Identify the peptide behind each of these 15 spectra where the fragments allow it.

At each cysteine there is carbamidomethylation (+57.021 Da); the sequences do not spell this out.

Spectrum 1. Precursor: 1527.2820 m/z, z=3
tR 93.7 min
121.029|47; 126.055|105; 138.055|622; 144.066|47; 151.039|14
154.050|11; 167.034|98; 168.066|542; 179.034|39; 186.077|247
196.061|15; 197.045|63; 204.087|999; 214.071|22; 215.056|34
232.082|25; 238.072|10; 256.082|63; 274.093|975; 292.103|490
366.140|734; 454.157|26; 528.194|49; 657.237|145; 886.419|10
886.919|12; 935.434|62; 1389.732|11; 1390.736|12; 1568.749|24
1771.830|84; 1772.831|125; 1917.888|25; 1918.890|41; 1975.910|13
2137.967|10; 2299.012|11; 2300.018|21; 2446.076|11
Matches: not identified

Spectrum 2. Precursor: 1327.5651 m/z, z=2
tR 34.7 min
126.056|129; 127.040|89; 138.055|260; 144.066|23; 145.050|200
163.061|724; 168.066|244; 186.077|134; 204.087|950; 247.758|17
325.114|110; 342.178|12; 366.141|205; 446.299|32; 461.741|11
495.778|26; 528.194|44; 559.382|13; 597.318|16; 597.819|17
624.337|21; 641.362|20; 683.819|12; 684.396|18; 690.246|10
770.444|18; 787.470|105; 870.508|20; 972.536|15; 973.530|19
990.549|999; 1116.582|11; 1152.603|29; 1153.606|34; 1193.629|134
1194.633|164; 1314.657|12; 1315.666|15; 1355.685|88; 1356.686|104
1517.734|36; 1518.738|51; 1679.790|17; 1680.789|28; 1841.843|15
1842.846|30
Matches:
* NN[Glycan:HexNAc2Hex9]ISLVK isolated at M+2 | fairly high, 90%
Matched intensity: 71%; From protein: Cell surface hyaluronidase CEMIP2 (CEMIP2, Q9UHN6)
Peak labels:
m/z 990.549: Y1
m/z 204.087: HexNAc
m/z 138.055: HexNAc fragment
m/z 168.066: HexNAc-2H2O
m/z 366.141: HexHexNAc
m/z 1194.633: Y2 M+1
m/z 1193.629: Y2
m/z 186.077: HexNAc-H2O
m/z 787.470: Y0
m/z 1356.686: Y3 M+1
m/z 1355.685: Y3
m/z 1518.738: Y4 M+1
m/z 528.194: Hex2HexNAc
m/z 1517.734: Y4
m/z 446.299: y4
m/z 1680.789: Y5 M+1
m/z 495.778: Y1(2+)
m/z 144.066: HexNAc fragment
m/z 624.337: b6-NH3
m/z 641.362: b6
m/z 1679.790: Y5
m/z 597.819: Y2(2+) M+1
m/z 597.318: Y2(2+)
m/z 559.382: y5
m/z 342.178: b3

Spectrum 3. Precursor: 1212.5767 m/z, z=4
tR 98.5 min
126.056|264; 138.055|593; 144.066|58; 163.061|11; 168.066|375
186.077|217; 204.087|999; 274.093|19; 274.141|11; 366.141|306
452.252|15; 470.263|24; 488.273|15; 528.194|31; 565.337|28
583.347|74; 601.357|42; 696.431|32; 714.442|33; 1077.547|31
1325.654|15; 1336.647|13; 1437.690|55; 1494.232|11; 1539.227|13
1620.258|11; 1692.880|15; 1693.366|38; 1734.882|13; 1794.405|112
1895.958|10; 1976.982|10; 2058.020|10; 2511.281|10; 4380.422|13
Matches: no peptide assigned

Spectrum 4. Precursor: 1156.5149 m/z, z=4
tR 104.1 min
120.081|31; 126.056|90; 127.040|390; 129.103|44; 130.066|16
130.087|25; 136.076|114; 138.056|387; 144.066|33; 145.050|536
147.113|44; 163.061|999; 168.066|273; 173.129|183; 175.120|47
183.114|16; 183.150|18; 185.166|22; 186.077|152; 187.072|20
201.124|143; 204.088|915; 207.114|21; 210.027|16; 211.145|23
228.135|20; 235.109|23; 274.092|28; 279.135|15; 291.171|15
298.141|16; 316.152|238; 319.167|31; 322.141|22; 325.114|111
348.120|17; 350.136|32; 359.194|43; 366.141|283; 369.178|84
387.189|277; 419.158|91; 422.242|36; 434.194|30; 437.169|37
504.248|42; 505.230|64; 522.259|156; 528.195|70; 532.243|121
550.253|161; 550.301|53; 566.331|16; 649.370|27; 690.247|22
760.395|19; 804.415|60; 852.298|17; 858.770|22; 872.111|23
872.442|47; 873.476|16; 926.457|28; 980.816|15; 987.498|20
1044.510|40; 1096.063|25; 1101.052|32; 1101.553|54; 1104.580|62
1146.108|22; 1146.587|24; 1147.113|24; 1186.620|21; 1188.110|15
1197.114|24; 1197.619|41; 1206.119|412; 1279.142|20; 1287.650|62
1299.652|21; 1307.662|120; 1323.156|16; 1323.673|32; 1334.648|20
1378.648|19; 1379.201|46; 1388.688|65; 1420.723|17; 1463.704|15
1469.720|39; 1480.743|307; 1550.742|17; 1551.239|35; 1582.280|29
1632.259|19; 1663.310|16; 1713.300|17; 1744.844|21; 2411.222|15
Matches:
* SLDAYPILNQAQALEN[Glycan:HexNAc2Hex9]HTEVQFQK isolated at M+1 | fairly high, 90%
Matched intensity: 54%; From protein: Integrin alpha-3 (ITGA3, P26006)
Peak labels:
m/z 204.088: HexNAc
m/z 138.056: HexNAc fragment
m/z 1480.743: Y1(2+)
m/z 366.141: HexHexNAc
m/z 387.189: b4
m/z 168.066: HexNAc-2H2O
m/z 316.152: b3
m/z 173.129: a2
m/z 550.253: b5
m/z 522.259: a5
m/z 186.077: HexNAc-H2O
m/z 201.124: b2
m/z 532.243: b5-H2O
m/z 136.076: imm(Y)
m/z 369.178: b4-H2O
m/z 528.195: Hex2HexNAc
m/z 1104.580: y19(2+)
m/z 550.301: y4
m/z 1379.201: Y0(2+)
m/z 129.103: y1-H2O
m/z 147.113: y1
m/z 359.194: a4
m/z 504.248: internal EVQF
m/z 422.242: y3
m/z 144.066: HexNAc fragment
m/z 350.136: internal DAY
m/z 120.081: imm(F)
m/z 1582.280: Y2(2+)
m/z 649.370: y5
m/z 1096.063: y19-NH3(2+)
m/z 130.087: y1-NH3
m/z 235.109: internal AY
m/z 211.145: internal PI
m/z 207.114: internal AY-CO
m/z 1186.620: b11
m/z 187.072: internal DA
m/z 1279.142: y22(2+)
m/z 228.135: internal LN
m/z 760.395: b7
m/z 183.150: internal PI-CO
m/z 566.331: internal PILNQ
m/z 873.476: b8
m/z 298.141: b3-H2O
m/z 1663.310: Y3(2+)
m/z 183.114: b2-H2O

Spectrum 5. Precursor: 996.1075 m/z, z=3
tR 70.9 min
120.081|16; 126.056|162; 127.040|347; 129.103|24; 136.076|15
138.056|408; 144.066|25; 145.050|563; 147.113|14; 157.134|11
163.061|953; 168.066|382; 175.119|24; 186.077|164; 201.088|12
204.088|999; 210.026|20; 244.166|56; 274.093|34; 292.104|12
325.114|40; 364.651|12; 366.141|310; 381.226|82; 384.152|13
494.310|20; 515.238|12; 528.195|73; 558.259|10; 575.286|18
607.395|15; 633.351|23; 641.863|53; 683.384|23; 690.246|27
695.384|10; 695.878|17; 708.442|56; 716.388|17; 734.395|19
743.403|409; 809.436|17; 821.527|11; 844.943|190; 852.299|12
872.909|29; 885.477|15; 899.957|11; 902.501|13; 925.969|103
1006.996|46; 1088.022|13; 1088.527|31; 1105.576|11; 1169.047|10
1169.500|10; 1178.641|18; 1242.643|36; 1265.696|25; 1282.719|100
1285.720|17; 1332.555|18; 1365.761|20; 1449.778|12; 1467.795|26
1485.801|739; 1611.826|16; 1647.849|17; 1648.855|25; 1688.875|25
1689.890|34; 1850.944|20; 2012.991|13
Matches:
* AEFNITLIHPK with an N-glycan of about 1703 Da, composition not settled, taking the precursor as the M+1 isotope peak | fairly high, 90%
Peak labels:
m/z 204.088: HexNAc
m/z 1485.801: Y1
m/z 743.403: Y1(2+)
m/z 138.056: HexNAc fragment
m/z 168.066: HexNAc-2H2O
m/z 366.141: HexHexNAc
m/z 844.943: Y2(2+)
m/z 186.077: HexNAc-H2O
m/z 925.969: Y3(2+)
m/z 1282.719: Y0
m/z 381.226: y3
m/z 528.195: Hex2HexNAc
m/z 708.442: y6
m/z 244.166: y2
m/z 641.863: Y0(2+)
m/z 1006.996: Y4(2+)
m/z 1689.890: Y2 M+1
m/z 1088.527: Y5(2+) M+1
m/z 1688.875: Y2
m/z 144.066: HexNAc fragment
m/z 129.103: y1-H2O
m/z 494.310: y4
m/z 1850.944: Y3
m/z 575.286: b5
m/z 120.081: imm(F)
m/z 607.395: y5
m/z 885.477: b8-NH3
m/z 147.113: y1
m/z 2012.991: Y4
m/z 902.501: b8
m/z 1088.022: Y5(2+)
m/z 201.088: b2
m/z 821.527: y7
m/z 558.259: b5-NH3

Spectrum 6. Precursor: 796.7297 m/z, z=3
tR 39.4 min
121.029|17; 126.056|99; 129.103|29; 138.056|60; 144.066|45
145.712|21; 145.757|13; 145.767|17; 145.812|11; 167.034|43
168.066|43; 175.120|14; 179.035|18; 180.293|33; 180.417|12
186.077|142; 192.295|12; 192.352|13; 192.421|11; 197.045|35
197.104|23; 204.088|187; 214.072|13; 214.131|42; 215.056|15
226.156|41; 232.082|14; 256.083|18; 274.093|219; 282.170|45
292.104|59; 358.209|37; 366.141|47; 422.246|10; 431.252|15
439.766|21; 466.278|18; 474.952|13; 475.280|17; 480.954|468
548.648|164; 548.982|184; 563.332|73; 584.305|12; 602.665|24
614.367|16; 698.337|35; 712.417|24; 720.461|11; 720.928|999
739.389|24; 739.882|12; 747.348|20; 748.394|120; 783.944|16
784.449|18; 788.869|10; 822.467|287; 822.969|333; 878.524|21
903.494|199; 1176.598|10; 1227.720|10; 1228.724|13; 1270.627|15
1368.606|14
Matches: unassigned

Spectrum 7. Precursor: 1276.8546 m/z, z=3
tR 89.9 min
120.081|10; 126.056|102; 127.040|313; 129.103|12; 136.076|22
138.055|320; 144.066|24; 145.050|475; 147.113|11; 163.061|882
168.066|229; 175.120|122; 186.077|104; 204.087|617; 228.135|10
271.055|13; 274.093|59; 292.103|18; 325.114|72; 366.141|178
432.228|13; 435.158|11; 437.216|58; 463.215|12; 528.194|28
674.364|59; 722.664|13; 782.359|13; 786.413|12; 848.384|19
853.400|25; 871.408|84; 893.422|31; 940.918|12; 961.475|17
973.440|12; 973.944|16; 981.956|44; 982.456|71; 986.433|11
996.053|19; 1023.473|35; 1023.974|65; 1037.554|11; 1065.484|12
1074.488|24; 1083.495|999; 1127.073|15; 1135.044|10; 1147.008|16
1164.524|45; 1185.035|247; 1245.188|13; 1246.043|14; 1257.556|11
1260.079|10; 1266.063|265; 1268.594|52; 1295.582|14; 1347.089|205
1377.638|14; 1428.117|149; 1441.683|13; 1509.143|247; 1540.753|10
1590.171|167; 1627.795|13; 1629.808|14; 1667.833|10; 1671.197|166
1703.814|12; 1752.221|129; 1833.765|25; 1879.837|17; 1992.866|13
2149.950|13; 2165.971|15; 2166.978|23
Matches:
* VWNSTFIEDYRDFDR, glycosylated (about 1865 Da of glycan, composition uncertain), taking the precursor as the M+1 isotope peak | fairly high, 90%
Peak labels:
m/z 1083.495: Y1(2+)
m/z 204.087: HexNAc
m/z 138.055: HexNAc fragment
m/z 1266.063: Y3(2+)
m/z 1185.035: Y2(2+)
m/z 168.066: HexNAc-2H2O
m/z 1347.089: Y4(2+)
m/z 366.141: HexHexNAc
m/z 1428.117: Y5(2+)
m/z 175.120: y1
m/z 186.077: HexNAc-H2O
m/z 871.408: y6
m/z 982.456: Y0(2+) M+1
m/z 437.216: y3
m/z 981.956: Y0(2+)
m/z 528.194: Hex2HexNAc
m/z 853.400: y6-H2O
m/z 144.066: HexNAc fragment
m/z 1074.488: b9-H2O
m/z 2166.978: Y1 M+1
m/z 136.076: imm(Y)
m/z 2165.971: Y1
m/z 722.664: Y1(3+)
m/z 782.359: y12(2+)
m/z 986.433: y7
m/z 120.081: imm(F)

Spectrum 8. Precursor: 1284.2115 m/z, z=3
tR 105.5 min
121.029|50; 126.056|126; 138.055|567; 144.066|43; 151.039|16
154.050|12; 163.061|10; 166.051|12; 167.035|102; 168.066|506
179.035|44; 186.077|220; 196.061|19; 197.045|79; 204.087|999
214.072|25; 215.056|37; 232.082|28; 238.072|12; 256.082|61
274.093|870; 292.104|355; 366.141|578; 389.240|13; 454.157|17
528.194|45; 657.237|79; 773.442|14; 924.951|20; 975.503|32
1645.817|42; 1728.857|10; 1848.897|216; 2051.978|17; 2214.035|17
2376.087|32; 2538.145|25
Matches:
* YFFNVSDEAALLEK with an N-glycan of about 2205 Da, composition not settled | fairly high, 90%
Peak labels:
m/z 204.087: HexNAc
m/z 274.093: NeuAc-H2O
m/z 366.141: HexHexNAc
m/z 138.055: HexNAc fragment
m/z 168.066: HexNAc-2H2O
m/z 292.104: NeuAc
m/z 186.077: HexNAc-H2O
m/z 1848.897: Y1
m/z 657.237: HexHexNAcNeuAc
m/z 528.194: Hex2HexNAc
m/z 144.066: HexNAc fragment
m/z 1645.817: Y0
m/z 975.503: y9
m/z 2376.087: Y4
m/z 2538.145: Y5
m/z 924.951: Y1(2+)
m/z 2214.035: Y3
m/z 2051.978: Y2
m/z 773.442: y7
m/z 389.240: y3

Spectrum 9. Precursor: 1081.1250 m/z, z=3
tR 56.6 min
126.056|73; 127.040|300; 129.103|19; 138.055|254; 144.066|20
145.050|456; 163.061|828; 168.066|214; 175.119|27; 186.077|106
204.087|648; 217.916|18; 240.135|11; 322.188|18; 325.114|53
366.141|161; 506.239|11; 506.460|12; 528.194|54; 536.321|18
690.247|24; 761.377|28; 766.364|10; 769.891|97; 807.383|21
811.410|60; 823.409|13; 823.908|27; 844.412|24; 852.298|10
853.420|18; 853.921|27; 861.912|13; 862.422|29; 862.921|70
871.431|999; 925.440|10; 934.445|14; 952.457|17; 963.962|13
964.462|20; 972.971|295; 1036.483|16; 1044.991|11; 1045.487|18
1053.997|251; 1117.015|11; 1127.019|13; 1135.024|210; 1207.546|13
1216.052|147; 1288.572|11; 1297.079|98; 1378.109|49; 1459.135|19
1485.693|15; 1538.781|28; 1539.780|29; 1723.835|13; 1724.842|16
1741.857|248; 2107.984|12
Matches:
* KQNNGAFN[Glycan:HexNAc2Hex8]ETLFR | fairly high, 90%
Matched intensity: 60%; From protein: Transferrin receptor protein 1 (TFRC, P02786)
Peak labels:
m/z 871.431: Y1(2+)
m/z 204.087: HexNAc
m/z 972.971: Y2(2+)
m/z 138.055: HexNAc fragment
m/z 1053.997: Y3(2+)
m/z 1741.857: Y1
m/z 168.066: HexNAc-2H2O
m/z 1135.024: Y4(2+)
m/z 366.141: HexHexNAc
m/z 1216.052: Y5(2+)
m/z 186.077: HexNAc-H2O
m/z 769.891: Y0(2+)
m/z 528.194: Hex2HexNAc
m/z 1539.780: Y0 M+1
m/z 1538.781: Y0
m/z 175.119: y1
m/z 144.066: HexNAc fragment
m/z 536.321: y4
m/z 322.188: y2
m/z 240.135: b2-NH3

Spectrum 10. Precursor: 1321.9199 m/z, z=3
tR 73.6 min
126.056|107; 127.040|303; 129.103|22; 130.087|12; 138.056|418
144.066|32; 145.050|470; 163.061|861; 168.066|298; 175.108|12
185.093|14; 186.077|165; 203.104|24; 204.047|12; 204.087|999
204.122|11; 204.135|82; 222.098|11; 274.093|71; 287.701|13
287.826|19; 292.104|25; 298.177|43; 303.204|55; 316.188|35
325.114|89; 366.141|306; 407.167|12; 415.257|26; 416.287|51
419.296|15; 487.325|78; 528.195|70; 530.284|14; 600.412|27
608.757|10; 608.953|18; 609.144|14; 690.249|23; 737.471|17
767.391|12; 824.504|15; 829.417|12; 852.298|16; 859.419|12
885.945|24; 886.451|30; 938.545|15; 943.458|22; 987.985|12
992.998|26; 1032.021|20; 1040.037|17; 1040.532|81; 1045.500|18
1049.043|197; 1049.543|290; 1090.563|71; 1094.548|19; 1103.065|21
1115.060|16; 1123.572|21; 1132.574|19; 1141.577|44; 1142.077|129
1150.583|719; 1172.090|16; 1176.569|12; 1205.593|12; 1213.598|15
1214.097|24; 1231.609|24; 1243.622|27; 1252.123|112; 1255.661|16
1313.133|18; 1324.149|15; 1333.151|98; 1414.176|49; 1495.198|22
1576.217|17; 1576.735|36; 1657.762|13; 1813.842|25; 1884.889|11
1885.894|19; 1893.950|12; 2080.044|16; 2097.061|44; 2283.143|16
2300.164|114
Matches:
* TTLVDNNTWNNSHIALVGK carrying about 1867 Da of N-glycan of unsettled composition | fairly high, 90%
Peak labels:
m/z 204.087: HexNAc
m/z 1150.583: Y1(2+)
m/z 138.056: HexNAc fragment
m/z 366.141: HexHexNAc
m/z 168.066: HexNAc-2H2O
m/z 1049.543: Y0(2+) M+1
m/z 1049.043: Y0(2+)
m/z 186.077: HexNAc-H2O
m/z 2300.164: Y1
m/z 1252.123: Y2(2+)
m/z 1333.151: Y3(2+)
m/z 204.135: y2
m/z 487.325: y5
m/z 528.195: Hex2HexNAc
m/z 303.204: y3
m/z 416.287: y4
m/z 1414.176: Y4(2+)
m/z 298.177: b3-H2O
m/z 316.188: b3
m/z 144.066: HexNAc fragment
m/z 600.412: y6
m/z 415.257: b4
m/z 203.104: b2
m/z 129.103: y1-H2O
m/z 1495.198: Y5(2+)
m/z 1045.500: b9
m/z 737.471: y7
m/z 824.504: y8
m/z 938.545: y9
m/z 530.284: b5
m/z 185.093: b2-H2O
m/z 767.391: Y1(3+)
m/z 859.419: b8
m/z 1893.950: b17
m/z 130.087: y1-NH3
m/z 175.108: a2

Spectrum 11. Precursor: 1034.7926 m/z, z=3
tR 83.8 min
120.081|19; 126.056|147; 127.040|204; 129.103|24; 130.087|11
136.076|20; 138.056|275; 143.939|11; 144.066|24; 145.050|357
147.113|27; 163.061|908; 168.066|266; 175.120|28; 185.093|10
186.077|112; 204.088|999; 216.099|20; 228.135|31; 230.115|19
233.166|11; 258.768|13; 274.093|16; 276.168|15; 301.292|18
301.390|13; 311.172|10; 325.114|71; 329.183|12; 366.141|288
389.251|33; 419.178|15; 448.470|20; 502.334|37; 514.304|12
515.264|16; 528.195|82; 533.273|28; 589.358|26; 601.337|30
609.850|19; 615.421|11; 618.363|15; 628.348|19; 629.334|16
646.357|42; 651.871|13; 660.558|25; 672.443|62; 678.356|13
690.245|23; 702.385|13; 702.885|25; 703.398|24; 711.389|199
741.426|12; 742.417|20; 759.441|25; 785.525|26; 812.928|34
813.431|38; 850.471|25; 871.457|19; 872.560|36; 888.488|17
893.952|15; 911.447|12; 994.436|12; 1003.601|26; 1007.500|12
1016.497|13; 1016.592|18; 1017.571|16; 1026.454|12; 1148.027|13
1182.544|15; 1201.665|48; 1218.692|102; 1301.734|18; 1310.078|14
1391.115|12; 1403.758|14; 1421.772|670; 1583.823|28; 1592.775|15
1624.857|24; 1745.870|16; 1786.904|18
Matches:
* TNMSLGLILTR, glycosylated (about 1882 Da of glycan, composition uncertain), taking the precursor as the M+2 isotope peak | fairly high, 90%
Peak labels:
m/z 204.088: HexNAc
m/z 1421.772: Y1
m/z 366.141: HexHexNAc
m/z 138.056: HexNAc fragment
m/z 168.066: HexNAc-2H2O
m/z 711.389: Y1(2+)
m/z 186.077: HexNAc-H2O
m/z 1218.692: Y0
m/z 528.195: Hex2HexNAc
m/z 672.443: y6
m/z 813.431: Y2(2+) M+1
m/z 502.334: y4
m/z 872.560: y8
m/z 812.928: Y2(2+)
m/z 389.251: y3
m/z 175.120: y1
m/z 1003.601: y9
m/z 785.525: y7
m/z 144.066: HexNAc fragment
m/z 1624.857: Y2
m/z 216.099: b2
m/z 609.850: Y0(2+)
m/z 1786.904: Y3
m/z 274.093: NeuAc-H2O
m/z 893.952: Y3(2+)
m/z 276.168: y2
m/z 615.421: y5

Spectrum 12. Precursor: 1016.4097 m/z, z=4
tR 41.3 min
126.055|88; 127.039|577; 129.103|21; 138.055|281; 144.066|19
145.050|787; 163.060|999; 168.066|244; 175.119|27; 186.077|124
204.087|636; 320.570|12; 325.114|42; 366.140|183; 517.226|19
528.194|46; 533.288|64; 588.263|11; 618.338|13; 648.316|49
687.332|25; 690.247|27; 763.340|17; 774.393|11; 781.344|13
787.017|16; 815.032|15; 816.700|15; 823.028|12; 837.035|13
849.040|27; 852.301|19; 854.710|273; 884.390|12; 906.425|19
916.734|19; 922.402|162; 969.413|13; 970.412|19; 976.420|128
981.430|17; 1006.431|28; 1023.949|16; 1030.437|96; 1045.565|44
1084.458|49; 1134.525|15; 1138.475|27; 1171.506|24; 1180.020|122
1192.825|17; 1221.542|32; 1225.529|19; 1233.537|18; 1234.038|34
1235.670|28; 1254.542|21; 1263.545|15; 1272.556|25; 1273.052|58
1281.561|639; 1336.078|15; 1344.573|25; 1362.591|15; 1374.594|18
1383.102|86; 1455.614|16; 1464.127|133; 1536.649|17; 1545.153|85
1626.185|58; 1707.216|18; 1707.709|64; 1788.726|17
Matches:
* DTGKDAVN[Glycan:HexNAc2Hex8]CTYKNEDDCVVR isolated at M+1 | fairly high, 90%
Matched intensity: 52%; From protein: Integrin beta-3 (ITGB3, P05106)
Peak labels:
m/z 1281.561: Y1(2+)
m/z 204.087: HexNAc
m/z 138.055: HexNAc fragment
m/z 854.710: Y1(3+)
m/z 168.066: HexNAc-2H2O
m/z 366.140: HexHexNAc
m/z 922.402: Y2(3+)
m/z 1464.127: Y3(2+)
m/z 976.420: Y3(3+)
m/z 186.077: HexNAc-H2O
m/z 1180.020: Y0(2+)
m/z 1030.437: Y4(3+)
m/z 1383.102: Y2(2+)
m/z 1545.153: Y4(2+)
m/z 533.288: y4
m/z 1626.185: Y5(2+)
m/z 648.316: y5
m/z 1084.458: b19-NH3(2+)
m/z 528.194: Hex2HexNAc
m/z 1006.431: y8
m/z 175.119: y1
m/z 687.332: b7
m/z 517.226: b5
m/z 144.066: HexNAc fragment
m/z 1225.529: b11
m/z 970.412: y16-H2O(2+)
m/z 763.340: y6
m/z 787.017: Y0(3+)
m/z 1134.525: y9
m/z 588.263: b6

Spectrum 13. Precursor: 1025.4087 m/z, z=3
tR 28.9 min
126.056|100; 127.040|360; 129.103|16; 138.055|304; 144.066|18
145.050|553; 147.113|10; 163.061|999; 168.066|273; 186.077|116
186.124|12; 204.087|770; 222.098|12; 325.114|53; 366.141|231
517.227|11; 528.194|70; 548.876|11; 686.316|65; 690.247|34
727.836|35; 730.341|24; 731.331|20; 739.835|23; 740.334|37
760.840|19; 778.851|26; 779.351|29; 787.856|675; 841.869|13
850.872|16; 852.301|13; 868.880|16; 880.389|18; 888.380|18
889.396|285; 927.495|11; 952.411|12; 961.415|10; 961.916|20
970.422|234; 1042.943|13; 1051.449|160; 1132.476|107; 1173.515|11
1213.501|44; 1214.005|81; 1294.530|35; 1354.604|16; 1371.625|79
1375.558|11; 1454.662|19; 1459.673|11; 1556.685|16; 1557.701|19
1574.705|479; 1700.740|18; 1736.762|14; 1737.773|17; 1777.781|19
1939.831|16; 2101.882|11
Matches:
* DTGKDAVN[Glycan:HexNAc2Hex8]CTYK | fairly high, 90%
Matched intensity: 59%; From protein: Integrin beta-3 (ITGB3, P05106)
Peak labels:
m/z 204.087: HexNAc
m/z 787.856: Y1(2+)
m/z 1574.705: Y1
m/z 138.055: HexNAc fragment
m/z 889.396: Y2(2+)
m/z 168.066: HexNAc-2H2O
m/z 970.422: y8
m/z 366.141: HexHexNAc
m/z 1051.449: Y4(2+)
m/z 186.077: HexNAc-H2O
m/z 1132.476: Y5(2+)
m/z 1371.625: Y0
m/z 528.194: Hex2HexNAc
m/z 686.316: Y0(2+)
m/z 1777.781: Y2
m/z 144.066: HexNAc fragment
m/z 1939.831: Y3
m/z 129.103: y1-H2O
m/z 186.124: internal GK
m/z 952.411: y8-H2O
m/z 517.227: b5
m/z 2101.882: Y4
m/z 961.415: b9
m/z 147.113: y1

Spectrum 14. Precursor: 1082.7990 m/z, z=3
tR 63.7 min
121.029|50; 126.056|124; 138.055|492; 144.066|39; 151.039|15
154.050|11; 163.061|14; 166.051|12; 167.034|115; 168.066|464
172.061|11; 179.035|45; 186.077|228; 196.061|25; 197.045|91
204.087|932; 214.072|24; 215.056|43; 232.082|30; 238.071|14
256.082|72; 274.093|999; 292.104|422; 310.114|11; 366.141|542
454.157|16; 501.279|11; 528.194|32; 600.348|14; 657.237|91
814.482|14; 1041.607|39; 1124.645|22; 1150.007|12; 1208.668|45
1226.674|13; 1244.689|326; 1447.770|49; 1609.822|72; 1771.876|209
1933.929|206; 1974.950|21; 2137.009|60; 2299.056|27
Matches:
* N[Glycan:HexNAc4Hex5NeuAc2]ITIVTGAPR | fairly high, 90%
Matched intensity: 85%; From protein: Integrin alpha-3 (ITGA3, P26006)
Peak labels:
m/z 274.093: NeuAc-H2O
m/z 204.087: HexNAc
m/z 366.141: HexHexNAc
m/z 138.055: HexNAc fragment
m/z 168.066: HexNAc-2H2O
m/z 292.104: NeuAc
m/z 1244.689: Y1
m/z 186.077: HexNAc-H2O
m/z 1771.876: Y4
m/z 1933.929: Y5
m/z 657.237: HexHexNAcNeuAc
m/z 1609.822: Y3
m/z 1447.770: Y2
m/z 144.066: HexNAc fragment
m/z 1041.607: Y0
m/z 528.194: Hex2HexNAc
m/z 814.482: y8
m/z 600.348: y6
m/z 501.279: y5

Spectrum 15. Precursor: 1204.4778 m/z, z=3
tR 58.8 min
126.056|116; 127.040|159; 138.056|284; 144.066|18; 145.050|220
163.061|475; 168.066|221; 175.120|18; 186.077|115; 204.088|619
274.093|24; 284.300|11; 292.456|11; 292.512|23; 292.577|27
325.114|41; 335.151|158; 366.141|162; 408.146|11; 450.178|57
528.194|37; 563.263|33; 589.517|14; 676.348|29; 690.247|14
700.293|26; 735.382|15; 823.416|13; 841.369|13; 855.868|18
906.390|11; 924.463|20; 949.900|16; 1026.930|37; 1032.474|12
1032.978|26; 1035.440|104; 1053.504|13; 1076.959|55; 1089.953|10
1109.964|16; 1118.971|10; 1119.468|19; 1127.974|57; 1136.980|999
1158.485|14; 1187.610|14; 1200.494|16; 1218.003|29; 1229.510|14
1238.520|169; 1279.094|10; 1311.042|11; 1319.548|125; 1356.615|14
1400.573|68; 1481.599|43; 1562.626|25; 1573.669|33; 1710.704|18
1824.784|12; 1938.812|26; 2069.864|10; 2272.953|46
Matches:
* GN[Glycan:HexNAc2Hex7]STHGCSSEETFLIDCR isolated at M+1 | fairly high, 90%
Matched intensity: 68%; From protein: Urokinase plasminogen activator surface receptor (PLAUR, Q03405)
Peak labels:
m/z 1136.980: Y1(2+)
m/z 204.088: HexNAc
m/z 138.056: HexNAc fragment
m/z 168.066: HexNAc-2H2O
m/z 1238.520: Y2(2+)
m/z 366.141: HexHexNAc
m/z 335.151: y2
m/z 1319.548: Y3(2+)
m/z 186.077: HexNAc-H2O
m/z 1035.440: Y0(2+)
m/z 1400.573: Y4(2+)
m/z 450.178: y3
m/z 2272.953: Y1
m/z 1481.599: Y5(2+)
m/z 528.194: Hex2HexNAc
m/z 563.263: y4
m/z 1573.669: y13
m/z 676.348: y5
m/z 924.463: y7
m/z 144.066: HexNAc fragment
m/z 175.120: y1
m/z 855.868: y14(2+)
m/z 949.900: y16(2+)
m/z 1356.615: y11
m/z 823.416: y6
m/z 1053.504: y8
m/z 906.390: y15(2+)
m/z 2069.864: Y0

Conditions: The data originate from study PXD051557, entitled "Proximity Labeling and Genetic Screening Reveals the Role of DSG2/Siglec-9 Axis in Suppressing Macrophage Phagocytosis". Organism: Homo sapiens. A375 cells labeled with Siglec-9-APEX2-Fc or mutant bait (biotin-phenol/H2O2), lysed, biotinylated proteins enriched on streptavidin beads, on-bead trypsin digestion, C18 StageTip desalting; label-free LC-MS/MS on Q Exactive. Sample conditions: strain: A375 melanoma cell line; material: cells; extract: streptavidin enrichment of biotinylated proteins. The sample was digested using trypsin. Instrument used: Q Exactive. Fragmentation used: HCD.